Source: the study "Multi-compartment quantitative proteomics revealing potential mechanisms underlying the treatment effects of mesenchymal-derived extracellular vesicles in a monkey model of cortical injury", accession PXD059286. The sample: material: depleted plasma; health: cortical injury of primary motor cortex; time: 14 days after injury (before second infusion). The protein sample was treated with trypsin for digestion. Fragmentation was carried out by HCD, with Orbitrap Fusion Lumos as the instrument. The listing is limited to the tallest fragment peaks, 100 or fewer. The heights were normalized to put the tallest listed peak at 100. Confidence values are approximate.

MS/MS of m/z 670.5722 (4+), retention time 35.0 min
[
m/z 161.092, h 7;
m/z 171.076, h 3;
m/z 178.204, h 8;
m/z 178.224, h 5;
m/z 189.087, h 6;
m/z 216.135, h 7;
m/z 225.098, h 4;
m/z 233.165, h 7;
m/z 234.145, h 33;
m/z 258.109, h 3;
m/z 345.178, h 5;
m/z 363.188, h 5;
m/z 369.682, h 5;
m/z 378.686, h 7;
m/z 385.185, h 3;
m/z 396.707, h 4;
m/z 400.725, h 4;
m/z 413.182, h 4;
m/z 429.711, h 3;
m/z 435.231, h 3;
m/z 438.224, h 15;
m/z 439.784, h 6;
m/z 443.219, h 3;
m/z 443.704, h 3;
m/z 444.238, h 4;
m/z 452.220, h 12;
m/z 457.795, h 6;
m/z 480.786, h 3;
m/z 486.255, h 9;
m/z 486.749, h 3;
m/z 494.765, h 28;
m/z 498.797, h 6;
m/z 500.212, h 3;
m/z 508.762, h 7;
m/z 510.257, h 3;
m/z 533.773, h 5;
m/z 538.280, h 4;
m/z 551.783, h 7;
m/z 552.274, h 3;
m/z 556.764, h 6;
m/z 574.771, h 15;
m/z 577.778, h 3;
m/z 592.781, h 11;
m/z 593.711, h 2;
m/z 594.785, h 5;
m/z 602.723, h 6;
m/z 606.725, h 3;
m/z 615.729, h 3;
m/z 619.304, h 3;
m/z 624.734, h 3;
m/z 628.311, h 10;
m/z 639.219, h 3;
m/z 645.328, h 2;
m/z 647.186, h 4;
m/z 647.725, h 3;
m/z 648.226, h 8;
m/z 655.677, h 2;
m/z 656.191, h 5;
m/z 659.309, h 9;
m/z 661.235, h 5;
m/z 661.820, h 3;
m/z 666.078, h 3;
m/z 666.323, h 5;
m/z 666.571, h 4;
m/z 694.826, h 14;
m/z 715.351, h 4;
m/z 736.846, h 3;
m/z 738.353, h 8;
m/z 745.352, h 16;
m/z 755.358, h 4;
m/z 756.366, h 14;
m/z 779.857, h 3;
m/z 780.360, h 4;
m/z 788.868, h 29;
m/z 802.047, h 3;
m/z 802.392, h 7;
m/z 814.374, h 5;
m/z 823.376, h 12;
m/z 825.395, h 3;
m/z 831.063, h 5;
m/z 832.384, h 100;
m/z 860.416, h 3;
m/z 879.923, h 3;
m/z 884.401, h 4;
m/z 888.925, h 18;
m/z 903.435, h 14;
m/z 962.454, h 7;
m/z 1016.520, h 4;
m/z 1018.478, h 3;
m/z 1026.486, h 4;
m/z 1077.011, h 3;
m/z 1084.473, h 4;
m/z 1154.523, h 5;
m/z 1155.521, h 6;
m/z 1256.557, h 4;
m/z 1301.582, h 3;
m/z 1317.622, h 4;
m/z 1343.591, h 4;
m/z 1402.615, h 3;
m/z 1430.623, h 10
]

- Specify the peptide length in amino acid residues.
  24 amino acid residues.

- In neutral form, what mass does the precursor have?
  Applying (m/z − 1.00728) × 4 yields 2678.260 Da.

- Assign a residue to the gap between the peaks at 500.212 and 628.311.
  A gap of 128.099 fits lysine (K), residue mass 128.095.

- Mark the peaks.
  832.384 is y15++, 234.145 is y2, 788.868 is y14++, 888.925 is y16++, 745.352 is y13++, 903.435 is b8, 694.826 is y12++, 756.366 is b7, 452.220 is b8++, 823.376 is y15-H2O++, 628.311 is b6, 659.309 is y11++, 738.353 is b7-H2O, 216.135 is y2-H2O, 161.092 is a2, 508.762 is b9++, 962.454 is y17++, 378.686 is b7++, 189.087 is b2, 666.323 is precursor-NH3++++, 831.063 is y22+++, 369.682 is b7-H2O++, 363.188 is y3, 345.178 is y3-H2O, 1026.486 is y18++, 225.098 is internal-SH, 755.358 is y7, 780.360 is y14-NH3++, 1317.622 is y11, 666.571 is precursor-NH3++++ iso1, 884.401 is y8, 413.182 is b4, 1016.520 is b9, 879.923 is y16-H2O++, 577.778 is y10++, 171.076 is b2-H2O, 1077.011 is b20-NH3++, 443.704 is b8-NH3++, 500.212 is b5, 552.274 is b10++, 258.109 is b3-H2O, 385.185 is a4, 779.857 is y14-H2O++, 736.846 is y13-NH3++, 510.257 is y4, 443.219 is b8-H2O++, 666.078 is precursor-H2O++++

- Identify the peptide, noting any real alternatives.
    TSSHSKQFISSTAYNREGSTFESK, 99%

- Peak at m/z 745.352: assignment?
  m/z 745.352 corresponds to y13++, i.e. the last 13 residues (TAYNREGSTFESK), charge 2+.

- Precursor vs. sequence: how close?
  Taking 670.5716 as the calculated m/z, the error equals +0.9 ppm.